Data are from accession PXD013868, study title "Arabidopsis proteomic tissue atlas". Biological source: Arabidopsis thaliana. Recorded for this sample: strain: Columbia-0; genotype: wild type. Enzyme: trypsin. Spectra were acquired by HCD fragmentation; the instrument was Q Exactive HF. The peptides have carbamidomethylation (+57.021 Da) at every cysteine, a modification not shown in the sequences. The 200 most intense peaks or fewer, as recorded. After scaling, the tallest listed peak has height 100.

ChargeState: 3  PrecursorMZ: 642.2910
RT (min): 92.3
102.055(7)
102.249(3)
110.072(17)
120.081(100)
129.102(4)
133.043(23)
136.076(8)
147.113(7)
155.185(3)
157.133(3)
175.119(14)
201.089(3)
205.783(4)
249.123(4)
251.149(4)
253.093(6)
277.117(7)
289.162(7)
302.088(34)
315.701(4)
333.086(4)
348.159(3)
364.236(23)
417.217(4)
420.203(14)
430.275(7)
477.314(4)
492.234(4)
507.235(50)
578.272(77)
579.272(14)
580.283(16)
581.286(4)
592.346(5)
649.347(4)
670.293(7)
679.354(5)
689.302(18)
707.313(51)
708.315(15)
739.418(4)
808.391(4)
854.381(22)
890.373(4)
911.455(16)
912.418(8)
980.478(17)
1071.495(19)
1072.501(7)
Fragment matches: 175.119 [y1+ +R]; 289.162 [y2+ +N]; 420.203 [y3+ +M]; 507.235 [y4+ +S]; 578.272 [y5+ +A]; 707.313 [y6+ +E]; 854.381 [y7+ +F]; 364.236 [b3+ +ILH]; 477.314 [b4+ +I]; 592.346 [b5+ +D]; 739.418 [b6+ +F]; 911.455 [b8+ +GD]; 1071.495 [b9+ +C]; 689.302 [y6-H2O+]; 201.089 [int(EA)]; 249.123 [int(FE-CO)]; 251.149 [int(LH)]; 277.117 [int(FE)]; 333.086 [int(GDC)]; 102.055 [imm E]; 110.072 [imm H]; 120.081 [imm F]; 133.043 [imm C(cam)]; 579.272 [y5+ iso1]; 708.315 [y6+ iso1]; 1072.501 [b9+ iso1]
Best match: ILHIDFGDCFEASMNR
Probability correct: 0.99
PTMs: only the fixed ones; Calculated monoisotopic mass: 1923.8608 Da; Mass error: -5.0 ppm; Intensity explained: 76%; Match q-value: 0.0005; Measured neutral mass: 1923.851 Da